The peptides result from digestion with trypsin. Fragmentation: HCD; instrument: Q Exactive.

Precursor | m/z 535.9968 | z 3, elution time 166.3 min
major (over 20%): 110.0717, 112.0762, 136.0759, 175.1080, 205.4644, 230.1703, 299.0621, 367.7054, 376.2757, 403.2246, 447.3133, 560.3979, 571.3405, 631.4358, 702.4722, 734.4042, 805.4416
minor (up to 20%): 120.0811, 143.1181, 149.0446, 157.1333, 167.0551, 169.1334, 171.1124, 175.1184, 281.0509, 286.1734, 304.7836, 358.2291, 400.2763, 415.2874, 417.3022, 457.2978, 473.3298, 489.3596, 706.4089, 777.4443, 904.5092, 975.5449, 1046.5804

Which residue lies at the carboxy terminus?
Lysine (K).

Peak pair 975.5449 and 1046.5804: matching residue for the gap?
With a residue mass of 71.0371, alanine (A) matches the gap of 71.0355.

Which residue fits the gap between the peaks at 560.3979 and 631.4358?
The gap amounts to 71.0379; the matching residue is alanine (A) at residue mass 71.0371.

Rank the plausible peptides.
[+229.1629]-QVNYAVAALAK[+229.1629]
How sure: 99%

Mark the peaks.
447.31	y2
805.44	b5
734.40	b4
136.08	imm Y
571.34	b3
376.28	y1
230.17	tag ion
560.40	y3
631.44	y4
702.47	y5
904.51	b6
358.23	b1
457.30	b2
706.41	a4
975.54	b7
171.11	int AV
777.44	a5
1046.58	b8
143.12	int AV-CO

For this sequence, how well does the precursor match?
Expected m/z 535.9958; deviation +1.9 ppm.